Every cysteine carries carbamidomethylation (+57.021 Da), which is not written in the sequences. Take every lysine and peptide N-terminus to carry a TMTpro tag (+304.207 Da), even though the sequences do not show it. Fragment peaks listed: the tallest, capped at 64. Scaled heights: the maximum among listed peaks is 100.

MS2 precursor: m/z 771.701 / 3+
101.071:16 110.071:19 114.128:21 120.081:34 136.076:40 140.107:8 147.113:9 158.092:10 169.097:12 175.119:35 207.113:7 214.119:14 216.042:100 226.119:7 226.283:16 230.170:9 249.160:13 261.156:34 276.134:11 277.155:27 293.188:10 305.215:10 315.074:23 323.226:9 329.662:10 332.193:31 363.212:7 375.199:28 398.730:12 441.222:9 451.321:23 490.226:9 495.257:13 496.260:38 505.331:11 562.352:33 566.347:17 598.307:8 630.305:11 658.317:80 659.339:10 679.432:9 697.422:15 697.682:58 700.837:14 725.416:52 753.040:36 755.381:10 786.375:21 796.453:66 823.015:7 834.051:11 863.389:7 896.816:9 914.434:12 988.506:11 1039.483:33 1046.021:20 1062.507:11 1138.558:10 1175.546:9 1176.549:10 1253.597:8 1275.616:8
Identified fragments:
y1 +R	175.119
y3 +AE	375.199
y4 +D	490.226
y6 +PA	658.317
y6^2+	329.662
y7 +Q	786.375
y8 +Q	914.434
y10 +NF	1175.546
b2 +SL	505.331
b3 +G	562.352
b4 +Y	725.416
b5 +A	796.453
b6 +Y(ph)	1039.483
b7 +V	1138.558
y1-NH3	158.092
a4	697.422
immonium Q	101.071
immonium F	120.081
immonium Y	136.076
immonium Y(ph)	216.042
whole tag	305.215
y10 iso1	1176.549
Leading candidate: SLGYAY(ph)VNFQQPADAER
Probability correct: 99%
Modified residues: phosphorylation on Y6
Formula: C94[13C]7H151N24[15N]2O34P
Theoretical neutral mass: 2312.0799 Da
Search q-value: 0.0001
Order not fixed by the main ion series: S1-L2, N8-F9, P12-A13, A15-E16

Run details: The sample is from Homo sapiens. Experimental condition: material: cultured cancer cells; medium: RPMI-1640 with 10% FBS; extract: phosphotyrosine peptide immunoprecipitation then Fe-NTA enrichment. The peptides result from digestion with trypsin. Instrument and fragmentation method: Orbitrap Exploris 480, HCD.